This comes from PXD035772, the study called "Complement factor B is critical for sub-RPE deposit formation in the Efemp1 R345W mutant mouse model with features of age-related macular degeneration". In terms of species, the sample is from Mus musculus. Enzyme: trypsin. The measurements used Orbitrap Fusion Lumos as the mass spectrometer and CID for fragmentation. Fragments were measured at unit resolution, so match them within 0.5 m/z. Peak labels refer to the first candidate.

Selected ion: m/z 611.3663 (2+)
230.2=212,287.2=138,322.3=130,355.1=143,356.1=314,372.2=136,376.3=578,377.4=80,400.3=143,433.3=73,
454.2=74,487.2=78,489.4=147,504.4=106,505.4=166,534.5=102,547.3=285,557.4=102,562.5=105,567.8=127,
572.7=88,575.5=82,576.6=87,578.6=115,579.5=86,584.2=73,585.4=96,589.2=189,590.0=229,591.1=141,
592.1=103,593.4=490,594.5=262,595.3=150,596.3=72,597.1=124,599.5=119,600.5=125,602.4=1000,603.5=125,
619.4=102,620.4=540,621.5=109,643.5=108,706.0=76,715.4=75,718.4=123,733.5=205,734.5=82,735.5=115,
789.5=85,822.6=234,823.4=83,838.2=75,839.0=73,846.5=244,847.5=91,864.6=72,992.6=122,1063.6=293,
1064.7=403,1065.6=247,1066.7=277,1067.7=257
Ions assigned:
y1: 376.3
y3: 620.4
b6: 846.5
y5: 822.6
b5: 733.5
y2: 489.4
b2: 400.3
b1: 287.2
y4-NH3: 718.4
y4: 735.5
y3 13C: 621.5
b6 13C: 847.5
y5 13C: 823.4
b5 13C: 734.5
y1 13C: 377.4
b3: 487.2
b5-H2O: 715.4
Interpretation: (tmt)-GISDMIK(tmt)
Probability correct: 0.99
Formula: C48[13C]8H98N10[15N]2O15S
Precursor mass error: -2.0 ppm
Intensity explained: 28%
Backbone bonds with an ion: 6 of 6
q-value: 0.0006
Protein: BBSome complex member BBS1 (Bbs1, Q3V3N7)
Precursor neutral mass: 1220.718 Da